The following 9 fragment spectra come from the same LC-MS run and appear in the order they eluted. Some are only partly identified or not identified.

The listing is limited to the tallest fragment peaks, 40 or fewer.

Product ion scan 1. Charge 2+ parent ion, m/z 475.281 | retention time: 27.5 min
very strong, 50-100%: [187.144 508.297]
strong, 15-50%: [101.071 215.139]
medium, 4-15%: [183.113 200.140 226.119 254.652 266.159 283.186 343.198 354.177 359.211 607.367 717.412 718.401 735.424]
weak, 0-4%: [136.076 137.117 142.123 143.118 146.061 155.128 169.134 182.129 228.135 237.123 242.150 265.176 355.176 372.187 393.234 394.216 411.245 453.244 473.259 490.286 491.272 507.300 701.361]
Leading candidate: TIQVPQQK[Label:13C(6)15N(2)] (0.99)
Marked peaks:
ion	m/z
imm. Q	101.071
y(1)-H2O	137.117
y(1)	155.128
a(2)	187.144
QV-CO internal	200.140
b(2)	215.139
PQ internal	226.119
QV internal	228.135
IQ internal	242.150
y(4)^2+	254.652
y(2)-H2O	265.176
y(2)-NH3	266.159
y(2)	283.186
b(3)	343.198
PQQ internal	354.177
y(3)-H2O	393.234
y(3)-NH3	394.216
y(3)	411.245
QVPQ internal	453.244
y(4)-H2O	490.286
y(4)-NH3	491.272
y(4)	508.297
y(5)	607.367
y(6)-NH3	718.401
y(6)	735.424

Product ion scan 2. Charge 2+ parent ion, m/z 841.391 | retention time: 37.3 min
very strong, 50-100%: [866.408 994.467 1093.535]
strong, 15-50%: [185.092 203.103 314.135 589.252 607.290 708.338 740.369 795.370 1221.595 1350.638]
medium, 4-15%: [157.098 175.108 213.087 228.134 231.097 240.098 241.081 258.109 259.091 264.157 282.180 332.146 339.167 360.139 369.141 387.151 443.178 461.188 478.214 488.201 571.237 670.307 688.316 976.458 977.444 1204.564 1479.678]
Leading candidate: TTEEQVQASTPC[+125.0477]PR[+10.0083] (0.90)
Marked peaks:
ion	m/z
a(2)	175.108
b(2)-H2O	185.092
b(2)	203.103
TE-H2O internal	213.087
QV internal	228.134
TE internal	231.097
EQ-H2O internal	240.098
EE-H2O internal	241.081
EQ internal	258.109
EE internal	259.091
y(2)	282.180
b(3)-H2O	314.135
b(3)	332.146
TEE internal	360.139
EEQ-H2O internal	369.141
EEQ internal	387.151
b(4)-H2O	443.178
b(4)	461.188
TEEQ internal	488.201
b(5)-H2O	571.237
b(5)	589.252
y(4)	607.290
b(6)-H2O	670.307
b(6)	688.316
y(5)	708.338
y(6)	795.370
y(7)	866.408
y(8)-H2O	976.458
y(8)-NH3	977.444
y(8)	994.467
y(9)	1093.535
y(10)-NH3	1204.564
y(10)	1221.595
y(11)	1350.638
y(12)	1479.678

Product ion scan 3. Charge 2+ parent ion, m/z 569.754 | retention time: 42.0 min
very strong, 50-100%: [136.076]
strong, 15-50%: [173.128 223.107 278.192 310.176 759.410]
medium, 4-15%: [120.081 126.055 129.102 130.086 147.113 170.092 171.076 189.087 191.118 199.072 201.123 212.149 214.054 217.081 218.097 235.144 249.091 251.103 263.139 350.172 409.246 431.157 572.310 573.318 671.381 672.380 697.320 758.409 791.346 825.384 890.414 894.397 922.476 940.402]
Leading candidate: TM[Oxidation]VAFDMDGK[Label:13C(6)15N(2)] (0.40)
Marked peaks:
ion	m/z
imm. F	120.081
y(2)	212.149
b(2)	249.091
y(7)	791.346
y(8)	890.414

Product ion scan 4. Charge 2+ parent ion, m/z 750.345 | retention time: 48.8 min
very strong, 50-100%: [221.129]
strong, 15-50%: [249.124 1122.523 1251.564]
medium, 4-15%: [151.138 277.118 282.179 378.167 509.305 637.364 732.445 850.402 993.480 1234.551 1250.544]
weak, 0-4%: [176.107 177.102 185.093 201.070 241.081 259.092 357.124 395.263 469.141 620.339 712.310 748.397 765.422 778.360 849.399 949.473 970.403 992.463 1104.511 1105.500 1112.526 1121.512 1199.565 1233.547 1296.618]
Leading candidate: TFEEC[+125.0477]QQNLMK[+4.0251] (0.90)
Marked peaks:
ion	m/z
y(1)	151.138
a(2)	221.129
EE-H2O internal	241.081
b(2)	249.124
EE internal	259.092
FE internal	277.118
y(2)	282.179
C[+125.0477]Q internal	357.124
b(3)	378.167
y(3)	395.263
y(4)	509.305
y(5)-NH3	620.339
y(5)	637.364
y(6)-NH3	748.397
y(6)	765.422
y(7)	993.480
y(8)-H2O	1104.511
y(8)-NH3	1105.500
y(8)	1122.523
y(9)-H2O	1233.547
y(9)-H2O M+1	1234.551
y(9)	1251.564

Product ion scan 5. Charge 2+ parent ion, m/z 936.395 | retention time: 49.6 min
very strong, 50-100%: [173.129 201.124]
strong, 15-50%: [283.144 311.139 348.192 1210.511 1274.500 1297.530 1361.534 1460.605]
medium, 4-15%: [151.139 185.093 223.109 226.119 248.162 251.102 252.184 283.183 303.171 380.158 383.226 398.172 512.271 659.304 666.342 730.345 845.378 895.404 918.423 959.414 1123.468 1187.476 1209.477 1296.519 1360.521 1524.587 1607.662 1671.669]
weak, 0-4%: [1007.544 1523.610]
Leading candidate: TVFYSSC[+125.0477]NDAM[+15.9949]EMTK[+4.0251] (0.90)
Marked peaks:
ion	m/z
y(1)	151.139
a(2)	173.129
b(2)	201.124
YS-CO internal	223.109
YS internal	251.102
y(2)	252.184
FY-CO internal	283.144
FY internal	311.139
b(3)	348.192
FYS-H2O internal	380.158
y(3)	383.226
FYS internal	398.172
y(4)	512.271
y(5)	659.304
y(6)-CH4SO	666.342
y(6)	730.345
y(7)	845.378
y(8)	959.414
y(9)-CH4SO	1123.468
y(9)	1187.476
y(10)-CH4SO	1210.511
y(10)	1274.500
b(11)-CH4SO	1296.519
y(11)-CH4SO	1297.530
b(11)	1360.521
y(11)	1361.534
y(12)-CH4SO	1460.605
y(12)	1524.587
y(13)-CH4SO	1607.662
y(13)	1671.669

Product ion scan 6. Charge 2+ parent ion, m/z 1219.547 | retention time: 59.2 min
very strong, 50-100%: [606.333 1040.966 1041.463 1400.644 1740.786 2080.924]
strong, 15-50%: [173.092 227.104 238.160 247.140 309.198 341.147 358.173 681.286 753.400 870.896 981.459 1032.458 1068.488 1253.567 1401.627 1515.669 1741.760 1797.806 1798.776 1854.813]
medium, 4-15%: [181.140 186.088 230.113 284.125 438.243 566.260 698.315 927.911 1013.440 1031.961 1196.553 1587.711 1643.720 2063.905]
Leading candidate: TAGQPEGGPGADFGQSC[+125.0477]FPAEAGR[+6.0201] (0.90)
Marked peaks:
ion	m/z
b(2)	173.092
y(1)	181.140
GQ internal	186.088
PE internal	227.104
b(3)	230.113
y(2)	238.160
PEG internal	284.125
y(3)	309.198
b(4)-NH3	341.147
b(4)	358.173
y(4)	438.243
b(6)-H2O	566.260
y(6)	606.333
b(8)-NH3	681.286
b(8)	698.315
y(7)	753.400
y(16)^2+	870.896
y(18)^2+	927.911
y(8)	981.459
y(20)-H2O^2+	1031.961
y(20)-NH3^2+	1032.458
y(20)^2+	1040.966
y(20)^2+ M+1	1041.463
y(9)	1068.488
y(10)	1196.553
y(11)	1253.567
y(12)	1400.644
y(13)	1515.669
y(15)	1643.720
y(16)	1740.786
y(17)	1797.806
y(18)	1854.813
y(20)-NH3	2063.905
y(20)	2080.924

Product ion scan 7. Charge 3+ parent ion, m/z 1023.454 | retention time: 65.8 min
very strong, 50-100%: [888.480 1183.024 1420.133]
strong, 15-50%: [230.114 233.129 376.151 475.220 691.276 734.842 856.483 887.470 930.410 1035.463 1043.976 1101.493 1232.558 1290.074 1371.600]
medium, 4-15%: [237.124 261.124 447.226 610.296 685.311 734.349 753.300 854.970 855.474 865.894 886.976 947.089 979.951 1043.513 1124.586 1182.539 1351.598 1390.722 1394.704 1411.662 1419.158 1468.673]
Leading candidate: TQPYDVYDQVEFDVPVGSR[+10.0083]GDC[+125.0477]YDR[+10.0083] (0.90)
Marked peaks:
ion	m/z
b(2)	230.114
PY-CO internal	233.129
PY internal	261.124
PYD internal	376.151
PYDV internal	475.220
y(11)^2+	685.311
y(4)	691.276
y(12)^2+	734.842
y(14)^2+	865.894
y(15)^2+	930.410
y(23)^3+	947.089
y(16)^2+	979.951
y(17)-NH3^2+	1035.463
y(17)^2+	1043.976
y(18)^2+	1101.493
y(19)^2+	1183.024
y(20)^2+	1232.558
y(21)^2+	1290.074
y(11)-H2O	1351.598
y(22)^2+	1371.600
y(23)^2+	1420.133
y(12)	1468.673

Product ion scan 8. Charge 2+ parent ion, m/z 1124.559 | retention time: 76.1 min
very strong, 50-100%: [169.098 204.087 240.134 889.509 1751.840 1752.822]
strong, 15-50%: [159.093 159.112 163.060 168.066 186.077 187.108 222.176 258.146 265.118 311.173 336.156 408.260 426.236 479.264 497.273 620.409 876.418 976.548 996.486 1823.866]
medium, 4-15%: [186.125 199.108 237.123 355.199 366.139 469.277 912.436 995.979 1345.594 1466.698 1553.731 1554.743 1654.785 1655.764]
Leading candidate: SVAPAAPTSC[+125.0477]DFSPGDLVWAK[+4.0251] (0.90)
Marked peaks:
ion	m/z
imm. W	159.093
a(2)	159.112
b(2)-H2O	169.098
b(2)	187.108
PT internal	199.108
y(2)	222.176
b(3)-H2O	240.134
b(3)	258.146
APAA internal	311.173
b(4)	355.199
y(3)	408.260
b(5)	426.236
a(6)	469.277
b(6)-H2O	479.264
b(6)	497.273
y(5)	620.409
y(15)^2+	876.418
y(8)	889.509
y(9)	976.548
y(18)^2+	995.979
y(18)^2+ M+1	996.486
y(12)	1466.698
y(13)	1553.731
y(13) M+1	1554.743
y(14)	1654.785
y(15)	1751.840

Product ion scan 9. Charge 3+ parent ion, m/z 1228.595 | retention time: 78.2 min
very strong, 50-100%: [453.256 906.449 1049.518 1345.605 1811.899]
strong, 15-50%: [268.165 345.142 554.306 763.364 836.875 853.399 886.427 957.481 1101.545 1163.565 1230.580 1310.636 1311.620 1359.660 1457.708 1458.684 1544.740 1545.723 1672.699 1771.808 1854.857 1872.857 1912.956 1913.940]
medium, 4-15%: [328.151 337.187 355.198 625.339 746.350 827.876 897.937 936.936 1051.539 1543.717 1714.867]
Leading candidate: TQDSEGSFK[+8.0142]LEDPTEVTPGLSFFNPVC[+125.0477]ATPNSK[+8.0142] (0.90)
Marked peaks:
ion	m/z
PGL internal	268.165
PTE internal	328.151
b(3)	345.142
VTPG internal	355.198
y(4)	453.256
y(5)	554.306
y(6)	625.339
b(15)-H2O^2+	827.876
b(15)^2+	836.875
y(7)	853.399
b(16)^2+	886.427
y(16)-NH3^2+	897.937
y(16)^2+	906.449
b(17)^2+	936.936
y(9)	1049.518
b(10)	1101.545
y(10)	1163.565
b(11)	1230.580
y(11)	1310.636
b(12)	1345.605
y(12)	1457.708
b(14)	1543.717
y(13)	1544.740
y(15)	1714.867
b(16)	1771.808
y(16)	1811.899
b(17)-H2O	1854.857
b(17)	1872.857
y(17)	1912.956

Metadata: Species sampled: Homo sapiens. SILAC HAP1 lysates (RIPA, 500 mM NaCl, sonication) pooled 1:1:1, acetone precipitated, trypsin digested; diGly antibody or TiO2 enrichment, SCX fractionation, StageTips; nanoLC C18 55 cm, DDA top15 HCD on Orbitrap. Recorded for this sample: strain: HAP1; material: cells; dose: 5 µM; time: 4 hours; extract: diGly (ubiquitin remnant) peptide enrichment. Proteins were cut into peptides with trypsin. Acquisition details: instrument Q Exactive Plus, fragmentation HCD.